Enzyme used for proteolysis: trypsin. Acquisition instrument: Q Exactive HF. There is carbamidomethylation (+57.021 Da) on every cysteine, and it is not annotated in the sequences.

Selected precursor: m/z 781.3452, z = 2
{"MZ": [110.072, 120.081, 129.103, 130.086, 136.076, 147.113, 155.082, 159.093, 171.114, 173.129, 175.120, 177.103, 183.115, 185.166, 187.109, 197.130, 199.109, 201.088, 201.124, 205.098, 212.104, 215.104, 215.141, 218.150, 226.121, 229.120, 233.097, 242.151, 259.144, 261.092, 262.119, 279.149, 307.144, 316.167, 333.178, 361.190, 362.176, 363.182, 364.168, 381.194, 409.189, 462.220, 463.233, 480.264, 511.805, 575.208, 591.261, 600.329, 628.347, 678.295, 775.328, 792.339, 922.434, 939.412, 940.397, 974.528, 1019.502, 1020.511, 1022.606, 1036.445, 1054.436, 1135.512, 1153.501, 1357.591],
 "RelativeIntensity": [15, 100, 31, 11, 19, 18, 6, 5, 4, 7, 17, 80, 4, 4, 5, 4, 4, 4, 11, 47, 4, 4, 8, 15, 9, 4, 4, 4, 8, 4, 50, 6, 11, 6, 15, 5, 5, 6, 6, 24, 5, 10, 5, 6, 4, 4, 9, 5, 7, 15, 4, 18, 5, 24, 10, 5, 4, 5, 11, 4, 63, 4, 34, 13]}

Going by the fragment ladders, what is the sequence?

The precursor has m/z 781.3452 and charge 2+, which gives a neutral mass of 1560.676 Da.

y series | from C-terminus | start H2O + H+ (19.018):
y1 147.113: +128.095 = K
y2 218.150: +71.037 = A
y3 333.178: +115.028 = D
y4 462.220: +129.042 = E
y5 591.261: +129.041 = E
y6 678.295: +87.034 = S
y7 792.339: +114.044 = N
y8 939.412: +147.073 = F
y9 1054.436: +115.024 = D
y10 1153.501: +99.065 = V
y12 1357.591: +204.090 = maybe F + G; order not shown
From the last y ion to the whole peptide (MH+): 204.09 = maybe F + G; order not shown

b ions in order from the N-terminus, measured from a proton (1.007):
b2 205.098: +204.091 = maybe F + G; order not shown
b3 262.119: +57.021 = G
b4 409.189: +147.070 = F

Partial sequence: (204.091 Da)GFVDFNSEEDAK.

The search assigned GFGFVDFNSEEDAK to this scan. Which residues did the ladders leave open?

Gap 204.091 -> GF (204.090)
The whole peptide comes to 1560.673 Da, against 1560.676 measured.

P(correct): 99%
Peak assignments: 147.113 is y1+, 218.150 is y2+, 333.178 is y3+, 462.220 is y4+, 591.261 is y5+, 678.295 is y6+, 792.339 is y7+, 939.412 is y8+, 1054.436 is y9+, 1153.501 is y10+, 1357.591 is y12+, 205.098 is b2+, 262.119 is b3+, 409.189 is b4+, 129.103 is y1-H2O+, 130.086 is y1-NH3+, 201.124 is y2-NH3+, 177.103 is a2+, 381.194 is a4+, 187.109 is VD-CO internal, 215.104 is VD internal, 120.081 is Imm-F